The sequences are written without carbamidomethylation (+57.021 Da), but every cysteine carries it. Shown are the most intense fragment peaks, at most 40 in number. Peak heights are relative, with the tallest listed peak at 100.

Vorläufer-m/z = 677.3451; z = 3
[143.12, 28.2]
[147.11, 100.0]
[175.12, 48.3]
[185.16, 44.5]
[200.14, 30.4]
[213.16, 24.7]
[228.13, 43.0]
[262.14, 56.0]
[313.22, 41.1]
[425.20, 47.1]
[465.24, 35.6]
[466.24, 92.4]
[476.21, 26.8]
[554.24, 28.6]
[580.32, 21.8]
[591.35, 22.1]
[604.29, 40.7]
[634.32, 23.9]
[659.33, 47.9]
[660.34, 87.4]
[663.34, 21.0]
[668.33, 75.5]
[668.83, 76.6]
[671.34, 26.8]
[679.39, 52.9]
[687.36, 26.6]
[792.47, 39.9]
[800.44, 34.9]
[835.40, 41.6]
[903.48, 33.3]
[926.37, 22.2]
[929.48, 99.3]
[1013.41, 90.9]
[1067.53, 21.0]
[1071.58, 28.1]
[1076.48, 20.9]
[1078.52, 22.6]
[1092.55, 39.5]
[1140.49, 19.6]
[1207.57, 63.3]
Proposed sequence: (+42.01)-QGRPVVICDKEDTETIK
Estimated probability: 35%
Neutral mass: 2029.013 Da
Ions assigned: y1+ (147.11) | b5+ (580.32) | precursor-H2O+++ (671.34) | b6+ (679.39) | b7+ (792.47) | y7+ (835.40) | b9+ (1067.53) | y9+ (1078.52)

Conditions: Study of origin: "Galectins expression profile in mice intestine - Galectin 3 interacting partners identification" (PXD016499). The analysed material came from Mus musculus. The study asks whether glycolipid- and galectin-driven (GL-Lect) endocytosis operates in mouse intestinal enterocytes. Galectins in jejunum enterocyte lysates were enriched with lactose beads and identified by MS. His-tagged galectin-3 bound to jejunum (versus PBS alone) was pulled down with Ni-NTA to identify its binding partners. Recorded for this sample: strain: C57BL/6; material: jejunum enterocytes. Digest: trypsin. Precursors were fragmented using HCD.